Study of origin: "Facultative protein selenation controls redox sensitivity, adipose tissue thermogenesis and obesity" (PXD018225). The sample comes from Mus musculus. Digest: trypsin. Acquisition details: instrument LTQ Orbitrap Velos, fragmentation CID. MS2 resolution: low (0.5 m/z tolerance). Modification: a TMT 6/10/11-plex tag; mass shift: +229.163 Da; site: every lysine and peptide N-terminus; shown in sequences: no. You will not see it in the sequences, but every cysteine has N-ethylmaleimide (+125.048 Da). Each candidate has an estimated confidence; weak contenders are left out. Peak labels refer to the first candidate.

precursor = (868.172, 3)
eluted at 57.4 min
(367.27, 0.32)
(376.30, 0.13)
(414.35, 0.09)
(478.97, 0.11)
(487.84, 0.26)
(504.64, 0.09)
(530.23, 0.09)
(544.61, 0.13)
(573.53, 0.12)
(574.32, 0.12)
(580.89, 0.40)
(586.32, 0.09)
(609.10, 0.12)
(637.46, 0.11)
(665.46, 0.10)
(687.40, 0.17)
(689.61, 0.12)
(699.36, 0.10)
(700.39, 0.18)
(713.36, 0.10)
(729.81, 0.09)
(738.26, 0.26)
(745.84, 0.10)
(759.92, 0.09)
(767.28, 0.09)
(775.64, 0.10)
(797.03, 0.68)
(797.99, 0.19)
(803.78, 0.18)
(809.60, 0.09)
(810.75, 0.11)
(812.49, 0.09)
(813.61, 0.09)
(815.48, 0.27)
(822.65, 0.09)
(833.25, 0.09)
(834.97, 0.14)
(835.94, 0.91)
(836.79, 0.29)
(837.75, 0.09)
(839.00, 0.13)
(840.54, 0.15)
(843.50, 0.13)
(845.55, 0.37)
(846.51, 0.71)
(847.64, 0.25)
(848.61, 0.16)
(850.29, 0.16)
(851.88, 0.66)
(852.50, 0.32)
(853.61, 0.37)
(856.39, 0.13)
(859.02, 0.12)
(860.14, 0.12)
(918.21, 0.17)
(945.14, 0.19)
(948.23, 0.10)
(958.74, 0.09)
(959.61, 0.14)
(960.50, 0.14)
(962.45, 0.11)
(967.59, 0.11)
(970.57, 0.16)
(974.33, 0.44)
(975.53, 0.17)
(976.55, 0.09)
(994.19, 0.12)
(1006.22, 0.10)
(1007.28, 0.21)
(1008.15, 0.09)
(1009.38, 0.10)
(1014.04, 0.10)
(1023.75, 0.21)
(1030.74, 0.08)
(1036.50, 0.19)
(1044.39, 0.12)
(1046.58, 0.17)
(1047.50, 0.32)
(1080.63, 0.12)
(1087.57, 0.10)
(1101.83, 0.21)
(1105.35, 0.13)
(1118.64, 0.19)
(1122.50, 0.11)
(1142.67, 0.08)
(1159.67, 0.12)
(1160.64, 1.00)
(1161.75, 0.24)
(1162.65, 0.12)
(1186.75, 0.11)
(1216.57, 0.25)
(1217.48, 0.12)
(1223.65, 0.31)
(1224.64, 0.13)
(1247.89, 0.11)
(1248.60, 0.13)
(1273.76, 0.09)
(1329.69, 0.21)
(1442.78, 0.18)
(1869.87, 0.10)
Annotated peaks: 367.27 y2++; 376.30 y1; 574.32 b3; 580.89 y6++ or y11-H2O+++; 609.10 b9++; 637.46 y7++; 665.46 b10++; 687.40 b4; 815.48 y10++; 845.55 b6; 958.74 y13++; 962.45 y4; 974.33 b7; 975.53 b7 M+1; 1046.58 y5-NH3; 1087.57 b8; 1122.50 y16++; 1142.67 y6-H2O; 1160.64 y6; 1161.75 y6 M+1; 1216.57 b9; 1217.48 b9 M+1; 1273.76 y7; 1329.69 b10; 1442.78 b11; 1869.87 b15
Best candidate: ESQISAEIELLPTNDKK
Reliability: 99%
Formula: C106[13C]12H199N24[15N]3O37
Backbone bonds with an ion: 12 of 16
From protein: AP-2 complex subunit mu (Ap2m1, P84091)
Neutral mass: 2601.494 Da